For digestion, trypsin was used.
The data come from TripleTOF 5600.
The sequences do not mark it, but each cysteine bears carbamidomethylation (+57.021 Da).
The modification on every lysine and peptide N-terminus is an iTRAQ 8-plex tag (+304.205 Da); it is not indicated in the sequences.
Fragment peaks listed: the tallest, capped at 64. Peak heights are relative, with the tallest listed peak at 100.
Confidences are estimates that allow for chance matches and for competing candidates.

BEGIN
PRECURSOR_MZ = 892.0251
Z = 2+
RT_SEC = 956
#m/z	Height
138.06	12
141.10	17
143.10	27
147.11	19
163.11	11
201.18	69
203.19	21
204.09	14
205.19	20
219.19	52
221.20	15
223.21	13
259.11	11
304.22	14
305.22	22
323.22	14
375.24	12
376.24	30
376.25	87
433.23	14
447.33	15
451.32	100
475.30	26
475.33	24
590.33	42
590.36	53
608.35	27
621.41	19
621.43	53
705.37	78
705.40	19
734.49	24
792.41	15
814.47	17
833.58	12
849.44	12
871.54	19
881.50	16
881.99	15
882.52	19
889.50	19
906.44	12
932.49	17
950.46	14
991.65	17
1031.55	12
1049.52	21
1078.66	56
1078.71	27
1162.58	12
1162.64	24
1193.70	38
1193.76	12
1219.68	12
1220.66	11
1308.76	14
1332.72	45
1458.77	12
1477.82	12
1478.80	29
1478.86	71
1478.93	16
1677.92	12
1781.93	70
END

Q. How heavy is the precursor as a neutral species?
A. The m/z less the proton mass (1.00728), all multiplied by 2, is 1782.036 Da.

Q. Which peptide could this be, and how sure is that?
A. AVDN(deam)SGTVIGIK
Match probability: 99%
Other candidates: -

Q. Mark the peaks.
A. 451.32 y(1)+, 621.43 y(3)+, 833.58 y(5)+, 991.65 y(7)+, 1078.66 y(8)+, 1193.70 y(9)+, 376.25 b(1)+, 705.37 b(4)+, 792.41 b(5)+, 849.44 b(6)+, 950.46 b(7)+, 1162.64 b(9)+, 1332.72 b(11)+, 1031.55 b(8)-H2O+, 447.33 a(2)+